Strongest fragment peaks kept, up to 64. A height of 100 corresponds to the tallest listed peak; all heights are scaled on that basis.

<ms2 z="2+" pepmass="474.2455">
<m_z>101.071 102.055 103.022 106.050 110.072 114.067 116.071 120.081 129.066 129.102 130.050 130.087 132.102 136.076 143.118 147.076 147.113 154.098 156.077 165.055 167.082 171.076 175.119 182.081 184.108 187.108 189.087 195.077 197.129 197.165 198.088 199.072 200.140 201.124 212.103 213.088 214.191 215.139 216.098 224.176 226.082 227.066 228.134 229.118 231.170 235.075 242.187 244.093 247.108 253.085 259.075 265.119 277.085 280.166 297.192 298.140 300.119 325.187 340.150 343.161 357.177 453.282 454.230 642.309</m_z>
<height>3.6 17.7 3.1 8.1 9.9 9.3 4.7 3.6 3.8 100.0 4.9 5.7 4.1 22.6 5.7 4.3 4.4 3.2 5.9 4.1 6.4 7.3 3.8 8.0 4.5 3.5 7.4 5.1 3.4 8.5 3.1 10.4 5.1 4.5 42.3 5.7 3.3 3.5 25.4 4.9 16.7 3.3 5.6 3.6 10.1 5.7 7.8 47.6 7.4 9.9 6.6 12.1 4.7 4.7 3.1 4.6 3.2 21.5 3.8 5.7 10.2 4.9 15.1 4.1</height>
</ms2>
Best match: KIPNIEM(+15.99)S [0.50] or something else [0.50]
Peak annotations:
immonium E	102.055
y(1)	106.050
y(2)-64	189.087
a(2)	214.191
b(2)-18	224.176
y(2)-18	235.075
b(2)	242.187
y(2)	253.085
b(4)	453.282
y(6)-64	642.309

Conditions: Material from Rattus norvegicus was analysed. Experimental condition: method: nanoLC-MS/MS, data-dependent acquisition, label-free. Protease: trypsin.